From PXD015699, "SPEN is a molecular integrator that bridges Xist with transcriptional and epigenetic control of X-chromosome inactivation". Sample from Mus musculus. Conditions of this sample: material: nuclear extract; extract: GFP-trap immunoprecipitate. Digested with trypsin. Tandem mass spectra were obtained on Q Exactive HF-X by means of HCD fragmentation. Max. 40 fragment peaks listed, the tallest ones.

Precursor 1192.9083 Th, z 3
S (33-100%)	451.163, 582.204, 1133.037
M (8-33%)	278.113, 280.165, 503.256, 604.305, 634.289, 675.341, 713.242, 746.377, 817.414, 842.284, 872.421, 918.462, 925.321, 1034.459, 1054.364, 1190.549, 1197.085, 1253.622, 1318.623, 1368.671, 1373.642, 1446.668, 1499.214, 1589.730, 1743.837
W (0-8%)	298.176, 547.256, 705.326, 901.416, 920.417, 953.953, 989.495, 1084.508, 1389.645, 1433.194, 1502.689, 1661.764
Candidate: NIPGFNNSGNISSAPVTYPSIGAQGVNNTASGNNSR
Certainty: 90%
Next best: none
Modified residues: none | Molecular formula: C149H234N48O55 | Intensity explained: 31% | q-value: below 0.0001 | Protein match: ATP-dependent RNA helicase DDX42 (Ddx42, Q810A7) | Position in protein: 763-798 | Neutral mass: 3575.703 Da | Order taken from the database: N1-G9, N10-A14, P15-T17, P19-I21, A23-Q24, G25-V26, N28-T29, G32-R36
Explained peaks: y5 547.26, y6 634.29, y7 705.33, y9 920.42, y10 1034.46, y12 1190.55, y14 1389.65, y15 1446.67, y18 1743.84, y18^2 872.42, y19^2 953.95, b9 901.42, b14 1373.64, y32-17^2 1589.73, int(PVT-18) 280.17, int(PVT) 298.18